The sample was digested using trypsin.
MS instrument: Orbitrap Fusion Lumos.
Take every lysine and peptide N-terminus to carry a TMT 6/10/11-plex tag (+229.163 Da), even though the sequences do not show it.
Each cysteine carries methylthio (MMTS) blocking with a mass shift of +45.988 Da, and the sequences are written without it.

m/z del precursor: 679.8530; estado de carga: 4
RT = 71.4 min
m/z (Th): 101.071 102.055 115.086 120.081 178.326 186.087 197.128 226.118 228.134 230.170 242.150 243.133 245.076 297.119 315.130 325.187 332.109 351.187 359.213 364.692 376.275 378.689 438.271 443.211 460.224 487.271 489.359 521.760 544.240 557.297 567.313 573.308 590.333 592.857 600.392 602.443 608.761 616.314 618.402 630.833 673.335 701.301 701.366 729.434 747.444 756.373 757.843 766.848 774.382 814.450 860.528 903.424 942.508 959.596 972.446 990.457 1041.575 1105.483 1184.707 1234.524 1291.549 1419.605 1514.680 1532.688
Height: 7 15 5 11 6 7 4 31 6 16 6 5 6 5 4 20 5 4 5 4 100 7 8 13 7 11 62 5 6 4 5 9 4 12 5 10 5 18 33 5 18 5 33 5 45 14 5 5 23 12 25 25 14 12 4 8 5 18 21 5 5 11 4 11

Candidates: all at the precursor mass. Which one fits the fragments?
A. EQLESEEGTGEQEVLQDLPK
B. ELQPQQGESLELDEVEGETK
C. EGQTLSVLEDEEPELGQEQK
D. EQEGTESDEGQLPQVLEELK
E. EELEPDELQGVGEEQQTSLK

D, peptide EQEGTESDEGQLPQVLEELK.

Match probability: 99%
Interpreted peaks:
* 101.071 = immonium Q
* 102.055 = immonium E
* 186.087 = GQ internal
* 226.118 = PQ internal
* 228.134 = QV internal
* 230.170 = intact tag
* 242.150 = QL internal
* 243.133 = LE internal
* 245.076 = DE internal
* 297.119 = QEG-H2O internal
* 315.130 = QEG internal
* 325.187 = PQV internal
* 332.109 = ESD internal
* 359.213 = b1
* 376.275 = y1
* 438.271 = LPQV internal
* 487.271 = b2
* 489.359 = y2
* 567.313 = PQVLE internal
* 592.857 = y8^2
* 600.392 = y3-H2O
* 616.314 = b3
* 618.402 = y3
* 673.335 = b4
* 729.434 = y4-H2O
* 747.444 = y4
* 756.373 = b5-H2O
* 774.382 = b5
* 860.528 = y5
* 903.424 = b6
* 959.596 = y6
* 972.446 = b7-H2O
* 990.457 = b7
* 1105.483 = b8
* 1184.707 = y8
* 1234.524 = b9
* 1291.549 = b10
* 1419.605 = b11
* 1514.680 = b12-H2O
* 1532.688 = b12